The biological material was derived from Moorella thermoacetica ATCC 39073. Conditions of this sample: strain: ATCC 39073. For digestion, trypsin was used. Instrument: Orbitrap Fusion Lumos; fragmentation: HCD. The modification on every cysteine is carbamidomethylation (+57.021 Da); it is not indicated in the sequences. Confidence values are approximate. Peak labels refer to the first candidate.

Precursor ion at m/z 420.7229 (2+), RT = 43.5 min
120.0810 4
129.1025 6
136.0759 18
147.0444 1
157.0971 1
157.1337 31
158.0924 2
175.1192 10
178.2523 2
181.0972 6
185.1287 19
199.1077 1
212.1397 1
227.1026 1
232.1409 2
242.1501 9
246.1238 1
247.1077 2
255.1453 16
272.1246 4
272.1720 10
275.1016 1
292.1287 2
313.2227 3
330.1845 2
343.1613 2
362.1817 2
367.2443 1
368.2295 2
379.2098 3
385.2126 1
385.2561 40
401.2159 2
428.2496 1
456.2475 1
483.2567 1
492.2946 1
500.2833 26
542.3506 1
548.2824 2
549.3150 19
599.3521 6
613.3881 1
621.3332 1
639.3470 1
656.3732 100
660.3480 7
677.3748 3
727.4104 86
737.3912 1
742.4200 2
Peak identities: Imm-F = 120.08, Imm-Y = 136.08, y1-NH3 = 158.09, y1 = 175.12, y2 = 232.14, b2-NH3 = 275.10, b2 = 292.13, y3-NH3 = 362.18, y3 = 379.21, y4 = 492.29, y5 = 549.32, y6-NH3 = 660.35, y6 = 677.37
Putative peptide: YQGIFGR
Reliability: confident, 99%
Modified residues: none
Elemental formula: C39H57N11O10
Precursor mass error: +2.7 ppm
Cleavages seen: 6 of 6
Neutral mass: 839.431 Da
Order taken from the database: none
Likely co-fragmented peptide: IAGVDLPR (2+), giving b2 = 185.13, b3 = 242.15, y2 = 272.17, y3 = 385.26, b5 = 456.25, y4 = 500.28, y5 = 599.35, y6 = 656.37, y7 = 727.41